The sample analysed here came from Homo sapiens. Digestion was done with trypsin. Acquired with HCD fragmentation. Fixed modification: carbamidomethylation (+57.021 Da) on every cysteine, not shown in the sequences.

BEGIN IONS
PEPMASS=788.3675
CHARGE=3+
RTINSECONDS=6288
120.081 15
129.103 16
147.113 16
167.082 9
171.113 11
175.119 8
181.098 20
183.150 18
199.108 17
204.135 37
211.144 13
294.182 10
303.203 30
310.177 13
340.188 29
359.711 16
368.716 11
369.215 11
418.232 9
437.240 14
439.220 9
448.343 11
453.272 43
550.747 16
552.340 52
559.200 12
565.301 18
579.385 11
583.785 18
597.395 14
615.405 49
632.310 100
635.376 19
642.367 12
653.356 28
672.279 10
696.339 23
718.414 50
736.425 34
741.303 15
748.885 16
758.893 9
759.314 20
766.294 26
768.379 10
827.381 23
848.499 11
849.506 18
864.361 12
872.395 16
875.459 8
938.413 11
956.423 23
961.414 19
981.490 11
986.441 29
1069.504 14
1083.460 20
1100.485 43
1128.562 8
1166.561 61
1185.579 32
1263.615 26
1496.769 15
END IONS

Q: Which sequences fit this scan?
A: IPDWCSLNNPPLEMMFDVGK
Assignment confidence: firm
Other possibilities: nothing close

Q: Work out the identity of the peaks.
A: y1 (147.113) | y2 (204.135) | y3 (303.203) | y4 (418.232) | y5 (565.301) | y6 (696.339) | y7 (827.381) | y8 (956.423) | y9 (1069.504) | y10 (1166.561) | y10²⁺ (583.785) | y11 (1263.615) | y11²⁺ (632.310) | b2 (211.144) | b5 (672.279) | b6 (759.314) | b7 (872.395) | b8 (986.441) | b9 (1100.485) | y1-H2O (129.103) | y8-H2O (938.413) | b6-H2O (741.303) | b9-NH3 (1083.460) | a2 (183.150) | internal PLE (340.188) | internal PPLE (437.240) | internal PDWC (559.200) | immonium F (120.081)